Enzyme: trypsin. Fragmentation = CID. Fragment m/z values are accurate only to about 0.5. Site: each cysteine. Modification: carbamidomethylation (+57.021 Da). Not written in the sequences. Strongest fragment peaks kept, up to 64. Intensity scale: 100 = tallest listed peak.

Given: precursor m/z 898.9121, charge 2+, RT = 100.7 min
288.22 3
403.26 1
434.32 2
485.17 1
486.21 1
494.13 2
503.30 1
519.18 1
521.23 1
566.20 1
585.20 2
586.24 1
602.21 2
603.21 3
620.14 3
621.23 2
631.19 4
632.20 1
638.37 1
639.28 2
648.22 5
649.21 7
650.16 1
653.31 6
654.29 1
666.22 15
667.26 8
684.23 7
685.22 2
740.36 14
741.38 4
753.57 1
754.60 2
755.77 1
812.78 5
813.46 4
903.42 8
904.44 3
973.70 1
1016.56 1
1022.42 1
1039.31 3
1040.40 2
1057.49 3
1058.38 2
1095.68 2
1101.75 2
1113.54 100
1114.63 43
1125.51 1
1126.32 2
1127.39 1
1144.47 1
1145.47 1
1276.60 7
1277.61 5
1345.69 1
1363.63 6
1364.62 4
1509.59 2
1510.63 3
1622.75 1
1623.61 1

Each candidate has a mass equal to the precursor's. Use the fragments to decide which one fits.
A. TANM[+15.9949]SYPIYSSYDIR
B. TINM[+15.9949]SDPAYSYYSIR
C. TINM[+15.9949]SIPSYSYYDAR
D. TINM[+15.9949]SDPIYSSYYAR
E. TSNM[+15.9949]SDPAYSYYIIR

Choice A (TANM[+15.9949]SYPIYSSYDIR). Counting the matched b and y ions gives 21 for A, 4 for B, 1 for C, 2 for D and 5 for E.

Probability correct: 99%
Explained peaks: 288.22: y2, 403.26: y3, 653.31: y5, 654.29: y5 13C, 666.22: b6-H2O, 684.23: b6, 685.22: b6 13C, 740.36: y6, 741.38: y6 13C, 812.78: y13²⁺, 903.42: y7, 904.44: y7 13C, 1039.31: b9-H2O, 1057.49: b9, 1058.38: b9 13C, 1113.54: y9, 1114.63: y9 13C, 1144.47: b10, 1276.60: y10, 1277.61: y10 13C, 1363.63: y11, 1364.62: y11 13C, 1509.59: b13, 1510.63: y12